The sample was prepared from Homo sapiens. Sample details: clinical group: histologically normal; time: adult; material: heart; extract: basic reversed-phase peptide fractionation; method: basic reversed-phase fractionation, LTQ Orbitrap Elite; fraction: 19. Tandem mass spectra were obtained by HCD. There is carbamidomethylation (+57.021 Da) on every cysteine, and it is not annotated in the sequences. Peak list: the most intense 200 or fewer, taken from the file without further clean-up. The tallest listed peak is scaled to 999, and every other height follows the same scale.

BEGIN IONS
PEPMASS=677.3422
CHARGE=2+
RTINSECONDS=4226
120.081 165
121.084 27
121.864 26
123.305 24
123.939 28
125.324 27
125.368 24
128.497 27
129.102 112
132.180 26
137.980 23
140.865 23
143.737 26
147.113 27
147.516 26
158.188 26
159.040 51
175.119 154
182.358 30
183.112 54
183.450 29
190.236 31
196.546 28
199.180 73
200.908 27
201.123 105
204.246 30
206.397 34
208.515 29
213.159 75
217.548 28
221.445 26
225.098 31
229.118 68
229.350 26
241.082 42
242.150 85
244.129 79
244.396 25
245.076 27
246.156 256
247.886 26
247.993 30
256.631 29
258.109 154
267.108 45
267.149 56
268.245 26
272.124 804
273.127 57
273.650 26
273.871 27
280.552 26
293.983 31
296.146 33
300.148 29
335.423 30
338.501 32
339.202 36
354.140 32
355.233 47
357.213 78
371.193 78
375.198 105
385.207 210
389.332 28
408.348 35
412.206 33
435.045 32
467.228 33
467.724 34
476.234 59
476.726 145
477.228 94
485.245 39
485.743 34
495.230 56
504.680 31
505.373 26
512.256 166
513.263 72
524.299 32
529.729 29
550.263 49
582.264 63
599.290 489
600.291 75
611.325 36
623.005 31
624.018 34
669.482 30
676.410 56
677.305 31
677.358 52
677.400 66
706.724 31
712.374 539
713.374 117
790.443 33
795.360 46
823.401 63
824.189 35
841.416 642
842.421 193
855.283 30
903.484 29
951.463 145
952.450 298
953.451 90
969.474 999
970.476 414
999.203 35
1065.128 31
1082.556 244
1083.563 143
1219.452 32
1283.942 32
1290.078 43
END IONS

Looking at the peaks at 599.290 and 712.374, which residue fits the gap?
With a residue mass of 113.084, leucine or isoleucine (L/I) matches the gap of 113.084.

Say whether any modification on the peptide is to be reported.
Yes. Mods: carbamylation on the N-terminus.

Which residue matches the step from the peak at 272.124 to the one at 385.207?
Gap: 113.083 | Match: leucine or isoleucine (L/I) | Residue mass: 113.084

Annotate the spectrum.
175.119 (y1) | 246.156 (y2) | 375.198 (y3) | 512.256 (y4) | 599.290 (y5) | 300.148 (y5^2) | 712.374 (y6) | 841.416 (y7) | 969.474 (y8) | 485.245 (y8^2) | 1082.556 (y9) | 159.040 (b1) | 272.124 (b2) | 385.207 (b3) | 495.230 (y4-NH3) | 582.264 (y5-NH3) | 823.401 (y7-H2O) | 412.206 (y7-H2O^2) | 951.463 (y8-H2O) | 952.450 (y8-NH3) | 476.234 (y8-H2O^2) | 476.726 (y8-NH3^2) | 244.129 (a2) | 357.213 (a3) | 183.112 (internal LS-H2O) | 201.123 (internal LS) | 225.098 (internal SH) | 242.150 (internal IQ) | 258.109 (internal QE) | 267.108 (internal HE) | 354.140 (internal SHE) | 355.233 (internal LIQ) | 371.193 (internal IQE) | 467.228 (internal ELSH) | 273.127 (b2+i) | 477.228 (y8-NH3^2+i) | 485.743 (y8^2+i) | 513.263 (y4+i) | 600.291 (y5+i) | 713.374 (y6+i) | 842.421 (y7+i) | 953.451 (y8-NH3+i) | 970.476 (y8+i) | 1083.563 (y9+i)

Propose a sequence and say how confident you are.
1. [Carbamyl]-DLIQELSHEAR (0.99)

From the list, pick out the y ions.
y1, y2, y3, y4, y5, y6, y7, y8 and y9.

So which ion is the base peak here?
The peak at m/z 969.474 comes from y8, that is, the last 8 residues (QELSHEAR), charge 1+.